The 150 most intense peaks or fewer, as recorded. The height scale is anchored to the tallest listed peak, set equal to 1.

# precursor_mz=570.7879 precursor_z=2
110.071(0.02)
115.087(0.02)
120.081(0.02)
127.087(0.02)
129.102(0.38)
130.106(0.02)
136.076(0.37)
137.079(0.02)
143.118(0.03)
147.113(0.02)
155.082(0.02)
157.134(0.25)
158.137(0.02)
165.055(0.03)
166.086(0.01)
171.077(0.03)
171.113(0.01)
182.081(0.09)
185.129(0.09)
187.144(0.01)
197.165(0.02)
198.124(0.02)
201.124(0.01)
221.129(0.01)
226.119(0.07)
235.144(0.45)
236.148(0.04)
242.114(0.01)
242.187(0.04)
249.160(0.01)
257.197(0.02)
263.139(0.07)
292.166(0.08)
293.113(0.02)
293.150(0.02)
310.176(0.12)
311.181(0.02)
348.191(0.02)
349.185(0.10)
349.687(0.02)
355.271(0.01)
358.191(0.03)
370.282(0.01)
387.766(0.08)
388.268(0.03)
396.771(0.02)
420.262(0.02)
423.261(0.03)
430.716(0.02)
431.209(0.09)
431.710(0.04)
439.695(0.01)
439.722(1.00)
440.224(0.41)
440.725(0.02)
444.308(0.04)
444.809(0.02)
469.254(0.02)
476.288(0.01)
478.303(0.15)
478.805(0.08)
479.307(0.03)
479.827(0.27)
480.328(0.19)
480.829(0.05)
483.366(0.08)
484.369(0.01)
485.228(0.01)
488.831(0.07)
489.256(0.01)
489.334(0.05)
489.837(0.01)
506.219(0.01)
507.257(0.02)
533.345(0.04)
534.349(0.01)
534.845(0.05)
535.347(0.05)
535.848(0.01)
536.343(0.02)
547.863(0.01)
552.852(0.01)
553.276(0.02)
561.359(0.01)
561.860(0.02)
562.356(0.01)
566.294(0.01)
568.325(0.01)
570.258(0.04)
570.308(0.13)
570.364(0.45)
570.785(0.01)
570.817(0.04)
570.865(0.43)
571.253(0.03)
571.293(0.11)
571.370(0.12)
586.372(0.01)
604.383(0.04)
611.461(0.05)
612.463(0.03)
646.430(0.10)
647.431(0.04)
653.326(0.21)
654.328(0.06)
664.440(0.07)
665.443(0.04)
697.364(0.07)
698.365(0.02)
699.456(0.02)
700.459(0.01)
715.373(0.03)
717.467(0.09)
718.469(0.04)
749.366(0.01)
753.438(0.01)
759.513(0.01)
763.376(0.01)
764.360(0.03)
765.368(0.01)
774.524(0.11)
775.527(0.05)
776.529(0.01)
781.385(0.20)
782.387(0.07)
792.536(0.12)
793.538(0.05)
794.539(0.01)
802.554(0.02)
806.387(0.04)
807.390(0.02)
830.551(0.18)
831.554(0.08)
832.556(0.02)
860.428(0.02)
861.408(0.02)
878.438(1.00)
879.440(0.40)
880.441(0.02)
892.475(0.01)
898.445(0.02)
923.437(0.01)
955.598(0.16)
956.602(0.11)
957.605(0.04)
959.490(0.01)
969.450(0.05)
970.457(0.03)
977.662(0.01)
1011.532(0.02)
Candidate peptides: {"YVPQSRVEY": "99%"}
Modified residues: none; Theoretical neutral mass: 1139.5611 Da; Precursor error: +0.1 ppm; Matched intensity: 44%; Bond coverage: 6 of 8; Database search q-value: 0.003; Neutral mass: 1139.561 Da; Order taken from the database: R6-E8
Ions assigned: 136.076 Y immonium, 137.079 Y immonium+i, 182.081 y1, 198.124 internal PQ-CO, 226.119 internal PQ, 235.144 a2, 236.148 a2+i, 263.139 b2, 293.113 y2-H2O, 430.716 y7-H2O²⁺, 431.209 y7-NH3²⁺, 431.710 y7-NH3²⁺+i, 439.722 y7²⁺, 440.224 y7²⁺+i, 440.725 y7²⁺+2i, 469.254 internal PQSR, 489.256 y8²⁺, 566.294 y4, 568.325 internal PQSRV, 570.785 p²⁺, 653.326 y5, 654.328 y5+i, 697.364 internal PQSRVE, 698.365 internal PQSRVE+i, 763.376 y6-H2O, 764.360 y6-NH3, 765.368 y6-NH3+i, 781.385 y6, 782.387 y6+i, 860.428 y7-H2O, 861.408 y7-NH3, 878.438 y7, 879.440 y7+i, 880.441 y7+2i, 959.490 b8

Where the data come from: Biological source: Homo sapiens. Sample conditions: extract: HLA-I bound peptides (immunoprecipitation). No protease step here; the peptides were measured undigested. How were the spectra acquired? On Orbitrap Fusion Lumos, using HCD.